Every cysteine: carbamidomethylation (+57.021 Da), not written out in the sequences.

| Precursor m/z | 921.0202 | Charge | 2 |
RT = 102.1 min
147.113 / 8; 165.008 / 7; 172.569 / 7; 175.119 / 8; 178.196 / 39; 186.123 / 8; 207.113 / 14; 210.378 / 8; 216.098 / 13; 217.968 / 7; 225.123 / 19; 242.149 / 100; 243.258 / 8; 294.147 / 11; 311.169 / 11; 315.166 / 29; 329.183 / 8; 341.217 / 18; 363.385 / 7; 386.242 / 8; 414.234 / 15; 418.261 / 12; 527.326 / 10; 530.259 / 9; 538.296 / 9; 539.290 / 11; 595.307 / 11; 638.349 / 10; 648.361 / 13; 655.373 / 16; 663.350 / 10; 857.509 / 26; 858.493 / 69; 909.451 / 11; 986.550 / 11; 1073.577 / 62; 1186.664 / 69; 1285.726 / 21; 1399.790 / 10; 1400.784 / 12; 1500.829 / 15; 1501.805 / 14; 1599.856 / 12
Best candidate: LQVTNVLSQPLTQ(deam)ATVK
Confidence in the match: 95%
Mods: deamidation on Q13; Formula: C81H141N21O27; Calculated monoisotopic mass: 1840.0306 Da; Precursor error: -2.6 ppm; Matched intensity: 71%; Bonds covered: 11 of 16; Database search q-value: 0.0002; Protein: Dolichyl-diphosphooligosaccharide--protein glycosyltransferase subunit 2 (RPN2, P04844); Taxon: Homo sapiens; Order not shown by the fragments: L1-Q2, P10-L11, T12-Q13, A14-V16
Fragment annotation:
147.113 / 8 [y1]; 165.008 / 7 [unknown]; 172.569 / 7 [unknown]; 175.119 / 8 [unknown]; 178.196 / 39 [unknown]; 186.123 / 8 [unknown]; 207.113 / 14 [unknown]; 210.378 / 8 [unknown]; 216.098 / 13 [int. TN]; 217.968 / 7 [unknown]; 225.123 / 19 [b2-NH3]; 242.149 / 100 [b2]; 243.258 / 8 [unknown]; 294.147 / 11 [unknown]; 311.169 / 11 [int. QVT-H2O]; 315.166 / 29 [int. VTN]; 329.183 / 8 [int. QVT]; 341.217 / 18 [b3]; 363.385 / 7 [unknown]; 386.242 / 8 [unknown]; 414.234 / 15 [int. VTNV]; 418.261 / 12 [y4]; 527.326 / 10 [unknown]; 530.259 / 9 [unknown]; 538.296 / 9 [b5-H2O]; 539.290 / 11 [b5-NH3]; 595.307 / 11 [unknown]; 638.349 / 10 [b6-NH3]; 648.361 / 13 [y6]; 655.373 / 16 [b6]; 663.350 / 10 [unknown]; 857.509 / 26 [unknown]; 858.493 / 69 [y8]; 909.451 / 11 [unknown]; 986.550 / 11 [y9]; 1073.577 / 62 [y10]; 1186.664 / 69 [y11]; 1285.726 / 21 [y12]; 1399.790 / 10 [y13]; 1400.784 / 12 [y13 13C]; 1500.829 / 15 [y14]; 1501.805 / 14 [unknown]; 1599.856 / 12 [unknown]

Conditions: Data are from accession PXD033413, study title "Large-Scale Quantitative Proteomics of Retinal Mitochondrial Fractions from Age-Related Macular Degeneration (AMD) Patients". Source species: Homo sapiens. The sample: material: retinal pigment epithelium, organelle-enriched fraction; clinical group: no AMD (Minnesota Grading System stage 1). Protease for the digest: trypsin. Instrument used: Orbitrap Fusion Lumos.